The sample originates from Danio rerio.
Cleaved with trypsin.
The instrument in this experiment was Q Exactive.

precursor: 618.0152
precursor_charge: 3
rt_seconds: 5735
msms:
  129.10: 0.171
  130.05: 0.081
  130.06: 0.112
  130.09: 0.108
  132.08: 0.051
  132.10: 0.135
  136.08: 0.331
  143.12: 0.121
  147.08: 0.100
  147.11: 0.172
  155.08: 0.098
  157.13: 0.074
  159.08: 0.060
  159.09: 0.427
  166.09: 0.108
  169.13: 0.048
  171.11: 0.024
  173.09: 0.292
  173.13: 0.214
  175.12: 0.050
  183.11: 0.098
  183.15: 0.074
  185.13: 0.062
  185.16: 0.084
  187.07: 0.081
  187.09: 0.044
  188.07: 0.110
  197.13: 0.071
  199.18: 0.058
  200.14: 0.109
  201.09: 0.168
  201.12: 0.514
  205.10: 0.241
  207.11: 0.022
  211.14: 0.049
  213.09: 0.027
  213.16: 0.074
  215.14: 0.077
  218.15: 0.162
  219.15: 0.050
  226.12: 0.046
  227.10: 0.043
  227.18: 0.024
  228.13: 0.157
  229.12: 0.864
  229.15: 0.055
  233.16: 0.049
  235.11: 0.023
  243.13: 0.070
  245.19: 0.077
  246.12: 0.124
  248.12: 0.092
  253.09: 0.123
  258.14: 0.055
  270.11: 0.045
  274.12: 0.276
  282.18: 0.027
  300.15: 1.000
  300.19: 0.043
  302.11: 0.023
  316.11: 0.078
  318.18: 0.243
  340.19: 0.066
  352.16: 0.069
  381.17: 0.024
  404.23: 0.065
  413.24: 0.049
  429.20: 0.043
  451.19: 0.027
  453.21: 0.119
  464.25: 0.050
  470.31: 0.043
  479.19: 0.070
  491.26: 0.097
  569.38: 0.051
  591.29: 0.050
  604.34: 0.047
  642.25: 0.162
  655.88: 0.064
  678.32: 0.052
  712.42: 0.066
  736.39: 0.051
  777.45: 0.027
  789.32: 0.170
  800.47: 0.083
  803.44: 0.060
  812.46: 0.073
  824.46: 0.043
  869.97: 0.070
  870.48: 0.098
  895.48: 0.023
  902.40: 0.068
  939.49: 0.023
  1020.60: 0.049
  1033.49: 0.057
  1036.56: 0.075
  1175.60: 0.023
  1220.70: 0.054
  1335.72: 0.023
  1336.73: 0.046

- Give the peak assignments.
  y1 +K = 147.11, y2 +A = 218.15, y3 +W = 404.23, y4 +S = 491.26, y5 +I = 604.34, y7 +PV = 800.47, y12++ = 655.88, y13++ +I = 712.42, y15++ +AE = 812.46, y16++ +D = 869.97, b2 +ID = 229.12, b3 +A = 300.15, b4 +E = 429.20, b9 = 939.49, y1-H2O = 129.10, y1-NH3 = 130.09, y2-H2O = 200.14, a2 = 201.12, int(ISG) = 258.14, int(DAE) = 316.11, imm(W) = 159.09

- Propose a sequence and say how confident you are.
  IDAEISGRPIPVISWAK
Probability: 0.99